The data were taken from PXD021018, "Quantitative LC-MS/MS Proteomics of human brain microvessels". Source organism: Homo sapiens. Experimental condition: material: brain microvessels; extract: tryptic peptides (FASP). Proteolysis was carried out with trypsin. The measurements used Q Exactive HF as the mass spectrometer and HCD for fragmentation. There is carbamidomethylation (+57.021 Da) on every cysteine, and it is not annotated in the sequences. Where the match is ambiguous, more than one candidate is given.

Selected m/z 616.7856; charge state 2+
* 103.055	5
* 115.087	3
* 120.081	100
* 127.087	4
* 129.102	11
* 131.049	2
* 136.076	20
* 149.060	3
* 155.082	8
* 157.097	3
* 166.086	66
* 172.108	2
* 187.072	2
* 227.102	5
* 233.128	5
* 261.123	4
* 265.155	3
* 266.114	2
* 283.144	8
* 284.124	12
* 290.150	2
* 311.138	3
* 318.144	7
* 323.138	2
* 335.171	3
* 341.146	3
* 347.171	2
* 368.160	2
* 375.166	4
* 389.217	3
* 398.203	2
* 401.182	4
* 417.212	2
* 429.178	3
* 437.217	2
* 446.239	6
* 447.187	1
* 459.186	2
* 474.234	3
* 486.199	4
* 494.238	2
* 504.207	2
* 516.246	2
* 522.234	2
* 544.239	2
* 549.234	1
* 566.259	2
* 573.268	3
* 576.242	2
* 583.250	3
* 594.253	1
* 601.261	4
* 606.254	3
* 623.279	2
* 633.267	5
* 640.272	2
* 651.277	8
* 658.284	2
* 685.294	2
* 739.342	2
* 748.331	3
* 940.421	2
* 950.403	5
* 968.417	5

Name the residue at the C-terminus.
Phenylalanine, written F.

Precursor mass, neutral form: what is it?
M = (m/z − 1.00728) × 2 = 1231.557 Da.

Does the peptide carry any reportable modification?
No modifications to list.

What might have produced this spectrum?
  FYGPEGPYGVF [0.99]

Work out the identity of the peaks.
immonium F = 120.08, y_1 = 166.09, immonium Y = 136.08, GPE internal = 284.12, GV-CO internal = 129.10, a_2 = 283.14, b_6 = 651.28, GP internal = 155.08, YGP internal = 318.14, PE internal = 227.10, PY-CO internal = 233.13, b_6-H2O = 633.27, b_9 = 968.42, b_9-H2O = 950.40, PEGPYG internal = 601.26, PY internal = 261.12, GPYG internal = 375.17, GP-CO internal = 127.09, GV internal = 157.10, GPEG internal = 341.15, b_7 = 748.33, b_2 = 311.14, y_2 = 265.16, a_9 = 940.42, GPE-H2O internal = 266.11, EG internal = 187.07, PEGPY internal = 544.24, a_6 = 623.28, PYGV internal = 417.21, b_3 = 368.16, b_5-H2O = 576.24, a_5 = 566.26, b_5 = 594.25, YGPE internal = 447.19

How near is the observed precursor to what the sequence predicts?
The m/z should be 616.7848 in theory, so the error is +1.4 ppm.

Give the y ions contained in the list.
y1 and y2.